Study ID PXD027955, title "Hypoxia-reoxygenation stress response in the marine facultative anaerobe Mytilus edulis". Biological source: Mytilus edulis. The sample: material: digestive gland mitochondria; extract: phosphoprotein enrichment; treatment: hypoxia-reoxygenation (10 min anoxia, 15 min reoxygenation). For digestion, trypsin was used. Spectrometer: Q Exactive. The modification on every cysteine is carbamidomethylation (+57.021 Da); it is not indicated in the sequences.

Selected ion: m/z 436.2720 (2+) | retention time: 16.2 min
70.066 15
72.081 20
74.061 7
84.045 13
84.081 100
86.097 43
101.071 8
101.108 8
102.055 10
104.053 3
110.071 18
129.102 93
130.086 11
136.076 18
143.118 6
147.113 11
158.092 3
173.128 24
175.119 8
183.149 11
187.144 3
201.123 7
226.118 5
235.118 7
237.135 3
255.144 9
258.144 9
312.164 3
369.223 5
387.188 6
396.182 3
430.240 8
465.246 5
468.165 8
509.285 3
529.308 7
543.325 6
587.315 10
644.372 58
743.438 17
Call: KVTITGPR
Estimated confidence: confident, 99%
Mods: none
Elemental formula: C38H70N12O11
Theoretical neutral mass: 870.5287 Da
Intensity explained: 50%
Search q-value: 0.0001
Protein: Large ribosomal subunit protein uL6 (MEDL_39267, A0A8S3T6V3)
Position in protein: 64-71
Taxon: Mytilus edulis
Measured neutral mass: 870.529 Da
Order not fixed by the main ion series: T5-P7
Assignments: 70.066: P immonium, 72.081: V immonium, 74.061: T immonium, 84.081: K-NH3 immonium, 86.097: L/I immonium, 101.108: a1, 158.092: y1-NH3, 175.119: y1, 255.144: y2-NH3, 312.164: y3-NH3, 430.240: y4, 543.325: y5, 644.372: y6, 743.438: y7